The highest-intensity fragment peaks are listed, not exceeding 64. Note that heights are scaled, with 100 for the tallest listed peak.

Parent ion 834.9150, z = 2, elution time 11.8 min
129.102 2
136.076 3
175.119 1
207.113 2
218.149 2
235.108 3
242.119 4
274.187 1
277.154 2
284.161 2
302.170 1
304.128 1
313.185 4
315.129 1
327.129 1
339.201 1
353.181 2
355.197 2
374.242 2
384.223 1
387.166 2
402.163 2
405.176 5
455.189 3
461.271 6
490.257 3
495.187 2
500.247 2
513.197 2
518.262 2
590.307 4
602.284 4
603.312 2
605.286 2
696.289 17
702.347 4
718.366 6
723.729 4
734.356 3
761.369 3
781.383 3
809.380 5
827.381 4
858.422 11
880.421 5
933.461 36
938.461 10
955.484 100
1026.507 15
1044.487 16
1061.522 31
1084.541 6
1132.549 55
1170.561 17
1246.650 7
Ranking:
  ALQADSGAPPSANNDIK | almost certain
Modified residues: none
Monoisotopic mass: 1667.8115 Da
Matched intensity: 38%
Backbone bonds with an ion: 8 of 16
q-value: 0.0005
Precursor neutral mass: 1667.815 Da
Order not fixed by the main ion series: A1-Q3, S6-G7, S11-A12, N13-K17
What each peak is: 129.102 = y1-H2O, 313.185 = b3, 315.129 = internal QAD, 353.181 = internal APPS, 384.223 = b4, 603.312 = y5, 761.369 = y7, 858.422 = y8, 938.461 = y9-NH3, 955.484 = y9, 1026.507 = y10, 1170.561 = y12

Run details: Source organism: Polytomella sp. SAG 198.80. Sample conditions: strain: SAG 198.80; material: cells; medium: HBP medium with butyrate (1 gC/L); time: exponential growth phase. Proteins were subjected to digestion with trypsin. Instrument | Q Exactive HF.